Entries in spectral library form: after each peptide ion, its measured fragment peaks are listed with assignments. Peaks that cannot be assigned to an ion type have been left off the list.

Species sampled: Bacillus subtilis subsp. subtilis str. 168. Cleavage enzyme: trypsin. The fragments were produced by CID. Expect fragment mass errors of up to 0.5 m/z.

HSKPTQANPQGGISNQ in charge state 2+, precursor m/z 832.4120
335.18:71 "b3-H2O"
348.20:89 "y3"
575.31:183 "y6"
679.40:116 "b6"
732.41:182 "b7-H2O"
750.25:423 "b7"
759.58:688 "b15(2+)"
800.36:1000 "y8"
801.50:369 "y8 13C"
823.14:344 "prec-H2O(2+)"
846.40:155 "b8-H2O"
864.47:733 "b8"
865.40:243 "b8 13C"
914.49:164 "y9"
1089.43:229 "b10"
1146.69:131 "b11"
1147.65:71 "b11 13C"
1311.61:188 "y13"
1312.61:132 "y13 13C"
1316.70:199 "b13"
1317.72:117 "b13 13C"
Conf.: almost certain